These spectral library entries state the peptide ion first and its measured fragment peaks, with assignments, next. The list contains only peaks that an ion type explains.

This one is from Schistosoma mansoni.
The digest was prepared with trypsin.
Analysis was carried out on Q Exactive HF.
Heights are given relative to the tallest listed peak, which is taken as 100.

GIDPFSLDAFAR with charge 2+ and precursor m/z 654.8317
120.081 31 imm. F
143.118 46 a2
171.112 19 b2
175.119 9 y1
185.092 9 internal DP-CO
213.087 7 internal DP
217.133 28 internal PF-CO
229.117 2 internal ID
245.128 9 internal PF
246.155 2 y2
258.145 3 a3
286.139 4 b3
332.161 5 internal PFS
360.156 4 internal DPF
464.260 41 y4
512.267 2 y9++
562.263 2 y5-NH3
579.288 27 y5
692.371 36 y6
779.402 100 y7
908.457 3 y8-H2O
926.471 67 y8
1023.521 92 y9
1138.558 16 y10
Match confidence: near certain

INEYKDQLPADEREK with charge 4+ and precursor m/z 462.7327
129.102 13 y1-H2O
130.086 2 y1-NH3
136.076 10 imm. Y
141.102 6 internal PA-CO
147.113 2 y1
169.097 2 internal PA
216.098 5 internal NE-CO
226.082 4 internal NE-H2O
228.134 3 b2
244.092 12 internal NE
284.124 4 internal PAD
357.177 4 b3
407.156 2 internal NEY
415.192 2 internal ERE
432.256 4 y3
535.253 4 internal NEYK
543.289 2 y4-H2O
561.298 38 y4
569.268 2 internal PADER
648.335 2 b5
676.323 22 y5
729.352 1 y6-H2O
747.362 27 y6
826.407 4 y7-H2O
844.414 100 y7
874.393 3 b7-NH3
891.419 2 b7
957.497 1 y8
1200.577 2 y10
Match confidence: near certain